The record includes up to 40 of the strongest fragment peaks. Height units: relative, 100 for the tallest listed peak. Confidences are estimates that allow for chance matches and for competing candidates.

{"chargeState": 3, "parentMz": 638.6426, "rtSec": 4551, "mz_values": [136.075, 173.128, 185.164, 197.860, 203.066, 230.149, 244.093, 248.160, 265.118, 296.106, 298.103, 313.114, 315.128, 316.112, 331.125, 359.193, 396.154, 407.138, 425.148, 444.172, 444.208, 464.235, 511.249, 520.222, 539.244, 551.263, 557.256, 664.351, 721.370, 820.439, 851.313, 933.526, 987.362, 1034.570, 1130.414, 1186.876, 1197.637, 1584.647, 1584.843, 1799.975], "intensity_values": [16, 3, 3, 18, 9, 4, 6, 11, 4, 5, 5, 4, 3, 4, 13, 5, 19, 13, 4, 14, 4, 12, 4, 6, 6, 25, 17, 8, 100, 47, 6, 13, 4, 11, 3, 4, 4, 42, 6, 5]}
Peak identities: 248.160: y2 | 464.235: y4 | 551.263: y5 | 664.351: y6 | 721.370: y7 | 820.439: y8 | 933.526: y9 | 1034.570: y10 | 1197.637: y11 | 316.112: b3 | 444.172: b4 | 557.256: b5 | 230.149: y2-H2O | 359.193: y3-H2O | 298.103: b3-H2O | 539.244: b5-H2O | 203.066: int SD | 244.093: int DQ | 265.118: int YT | 313.114: int SDQ-H2O | 331.125: int SDQ | 407.138: int C[Carbamidomethyl]YT-H2O | 425.148: int C[Carbamidomethyl]YT | 444.208: int SDQI | 136.075: imm. Y
Potential peptides:
* [Acetyl]-ASDQIC[Carbamidomethyl]YTLVGLSSETK	very high
Modified residues: acetylation on the N-terminus and carbamidomethylation on C6; Elemental formula: C81H132N20O31S; Precursor error: -1.5 ppm; Matched intensity: 73%; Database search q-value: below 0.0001; Protein: Coatomer subunit beta (A0A3Q0KKR9); Location: 2-18

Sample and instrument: The sample was prepared from Schistosoma mansoni. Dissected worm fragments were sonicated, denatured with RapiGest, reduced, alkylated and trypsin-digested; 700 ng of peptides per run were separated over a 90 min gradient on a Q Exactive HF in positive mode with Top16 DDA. Sample conditions: material: esophageal fragment of adult worm; time: adult, 45 days after mouse infection. Cleaved with trypsin. Measured on Q Exactive HF.